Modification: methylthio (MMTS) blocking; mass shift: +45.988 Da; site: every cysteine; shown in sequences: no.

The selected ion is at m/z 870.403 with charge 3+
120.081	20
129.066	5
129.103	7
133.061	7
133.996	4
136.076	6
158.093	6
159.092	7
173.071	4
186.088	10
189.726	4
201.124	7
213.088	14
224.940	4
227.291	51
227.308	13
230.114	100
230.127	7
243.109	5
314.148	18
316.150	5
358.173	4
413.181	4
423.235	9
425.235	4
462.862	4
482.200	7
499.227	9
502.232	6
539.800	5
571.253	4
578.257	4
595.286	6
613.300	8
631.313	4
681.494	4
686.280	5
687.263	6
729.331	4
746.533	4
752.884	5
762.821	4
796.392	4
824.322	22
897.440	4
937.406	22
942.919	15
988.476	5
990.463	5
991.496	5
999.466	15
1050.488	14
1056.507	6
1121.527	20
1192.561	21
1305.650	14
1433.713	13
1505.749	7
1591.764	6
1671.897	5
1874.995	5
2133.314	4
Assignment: NAQNAILSGCSAGALAAILHCDTFR [0.90]
PTMs: only the fixed ones; Molecular formula: C108H177N33O34S4; Calculated mass: 2608.2019 Da; Backbone bonds with an ion: 15 of 24; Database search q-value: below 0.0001; Order taken from the database: N1-A2, N4-A5, S8-C10, S11-A12, G13-A14, C21-D22, T23-R25
Peaks accounted for:
120.081	20 (immonium F)
129.066	5 (int. AG)
129.103	7 (?)
133.061	7 (?)
133.996	4 (?)
136.076	6 (?)
158.093	6 (a2)
159.092	7 (?)
173.071	4 (?)
186.088	10 (b2)
189.726	4 (?)
201.124	7 (int. LS)
213.088	14 (?)
224.940	4 (?)
227.291	51 (?)
227.308	13 (?)
230.114	100 (?)
230.127	7 (?)
243.109	5 (int. QN)
314.148	18 (b3)
316.150	5 (?)
358.173	4 (?)
413.181	4 (?)
423.235	9 (y3)
425.235	4 (?)
462.862	4 (?)
482.200	7 (b5-17)
499.227	9 (b5)
502.232	6 (?)
539.800	5 (?)
571.253	4 (?)
578.257	4 (?)
595.286	6 (b6-17)
613.300	8 (?)
631.313	4 (?)
681.494	4 (?)
686.280	5 (?)
687.263	6 (y5)
729.331	4 (?)
746.533	4 (?)
752.884	5 (?)
762.821	4 (?)
796.392	4 (y15^2+)
824.322	22 (y6)
897.440	4 (?)
937.406	22 (y7)
942.919	15 (y18^2+)
988.476	5 (?)
990.463	5 (y19-18^2+)
991.496	5 (?)
999.466	15 (y19^2+)
1050.488	14 (y8)
1056.507	6 (?)
1121.527	20 (y9)
1192.561	21 (y10)
1305.650	14 (y11)
1433.713	13 (y13)
1505.749	7 (?)
1591.764	6 (?)
1671.897	5 (?)
1874.995	5 (?)
2133.314	4 (?)

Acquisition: The sample comes from Arabidopsis thaliana. Experimental condition: strain: Col-0; material: seedlings, 7-day-old; extract: streptavidin pull-down of biotinylated proteins, on-bead trypsin digest. Protein digestion was performed with trypsin. The spectra come from Orbitrap Exploris 480, and fragmentation was by HCD.